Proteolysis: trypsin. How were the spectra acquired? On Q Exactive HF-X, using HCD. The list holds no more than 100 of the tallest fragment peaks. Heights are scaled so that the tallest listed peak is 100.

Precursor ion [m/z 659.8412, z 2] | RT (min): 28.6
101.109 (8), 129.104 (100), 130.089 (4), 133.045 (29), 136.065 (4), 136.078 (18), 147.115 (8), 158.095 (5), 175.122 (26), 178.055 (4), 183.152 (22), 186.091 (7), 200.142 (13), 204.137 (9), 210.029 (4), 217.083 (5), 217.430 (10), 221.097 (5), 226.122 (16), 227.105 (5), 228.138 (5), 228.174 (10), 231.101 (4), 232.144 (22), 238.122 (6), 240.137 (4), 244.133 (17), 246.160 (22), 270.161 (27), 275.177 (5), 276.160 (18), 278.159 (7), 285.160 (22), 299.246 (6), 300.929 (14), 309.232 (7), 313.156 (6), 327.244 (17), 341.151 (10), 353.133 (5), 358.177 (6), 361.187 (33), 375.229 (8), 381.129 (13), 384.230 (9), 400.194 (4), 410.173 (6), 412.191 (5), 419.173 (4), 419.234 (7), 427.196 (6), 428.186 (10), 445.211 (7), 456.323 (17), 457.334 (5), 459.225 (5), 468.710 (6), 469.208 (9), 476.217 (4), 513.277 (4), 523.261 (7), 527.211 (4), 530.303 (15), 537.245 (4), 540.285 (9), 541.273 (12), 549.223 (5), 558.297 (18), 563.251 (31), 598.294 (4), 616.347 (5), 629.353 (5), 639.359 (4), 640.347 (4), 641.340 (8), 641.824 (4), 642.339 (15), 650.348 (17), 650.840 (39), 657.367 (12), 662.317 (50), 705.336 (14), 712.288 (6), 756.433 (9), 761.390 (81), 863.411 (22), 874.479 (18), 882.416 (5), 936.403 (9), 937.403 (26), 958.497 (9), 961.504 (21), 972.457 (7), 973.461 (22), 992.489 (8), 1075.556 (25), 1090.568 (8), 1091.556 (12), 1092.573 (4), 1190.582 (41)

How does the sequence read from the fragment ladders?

Since the precursor at m/z 659.8412 has charge 2+, its neutral mass is 1317.668 Da.

Reading the y ions from the C-terminus, with water plus a proton (19.018) as the start:
y1 175.122: +156.104 = R
y2 232.144: +57.022 = G
y3 361.187: +129.043 = E
y4 476.217: +115.030 = D
y5 563.251: +87.034 = S
y6 662.317: +99.066 = V
y7 761.390: +99.073 = V
y8 874.479: +113.089 = L/I
y9 961.504: +87.025 = S
y10 1075.556: +114.052 = N
y11 1190.582: +115.026 = D
What is left from the last y ion to MH+: 128.09 = K

b series from the N-terminal end, starting value H+ (1.007):
b2 244.133: +243.126 = a gap that could be D + K, or R + S
b3 358.177: +114.044 = N
b4 445.211: +87.034 = S
b5 558.297: +113.086 = L/I
b6 657.367: +99.070 = V
b7 756.433: +99.066 = V
b9 958.497: +202.064 = a gap that could be A + M, or D + S
Delta (MH+ - H2O - last b): 342.17 = a gap that could be R + W

matched_peptide = KDNSIVVSDEGR; calculated_mass = 1317.652 Da. The steps do not tell L from I, so the letters chosen there are not shown by the ladders.

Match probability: 99%
Marked peaks:
a1 101.11
y1-NH3 158.10
y1 175.12
b2-H2O 226.12
b2-NH3 227.11
y2 232.14
b2 244.13
b3-NH3 341.15
b3 358.18
y3 361.19
b4-H2O 427.20
b4-NH3 428.19
b4 445.21
y4 476.22
a5 530.30
b5-H2O 540.29
b5-NH3 541.27
b5 558.30
y5 563.25
b6-H2O 639.36
prec-H2O(2+) 650.84
b6 657.37
y6 662.32
b7 756.43
y7 761.39
y8 874.48
b9 958.50
y9 961.50
y10 1075.56
y11 1190.58